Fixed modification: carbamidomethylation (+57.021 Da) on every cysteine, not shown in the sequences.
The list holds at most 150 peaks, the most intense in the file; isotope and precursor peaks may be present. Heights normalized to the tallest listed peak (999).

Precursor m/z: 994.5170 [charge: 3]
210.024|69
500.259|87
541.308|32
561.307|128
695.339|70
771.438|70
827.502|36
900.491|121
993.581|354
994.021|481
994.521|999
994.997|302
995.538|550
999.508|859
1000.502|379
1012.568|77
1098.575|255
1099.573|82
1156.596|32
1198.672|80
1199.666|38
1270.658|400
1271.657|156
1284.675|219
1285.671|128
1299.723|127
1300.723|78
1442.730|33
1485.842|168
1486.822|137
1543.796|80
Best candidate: VRFASPLEQQNPATSASVVPMMVHVTGK
How sure: probable, 90%
Other possibilities: nothing close
Modified residues: none | Formula: C130H213N37O39S2 | Calculated mass: 2980.5263 Da | Precursor mass error: +1.0 ppm
Marked peaks:
541.308	y5
999.508	y9
500.259	y9++
1098.575	y10
1284.675	y12
1442.730	y14
1543.796	y15
561.307	b5
771.438	b7
900.491	b8
1156.596	b10
1270.658	b11
695.339	int(PMMVHV)
1099.573	y10 13C
1271.657	b11 13C
1285.671	y12 13C

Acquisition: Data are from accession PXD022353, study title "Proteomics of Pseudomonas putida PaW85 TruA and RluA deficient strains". The specimen is from Pseudomonas putida KT2440. Recorded for this sample: strain: PaW85 (KT2440 isogenic); material: whole cells; genotype: truA deletion; medium: M9 glucose + casamino acids; time: mid-log phase. The sample was digested using trypsin. The experiment used LTQ Orbitrap XL as its mass spectrometer.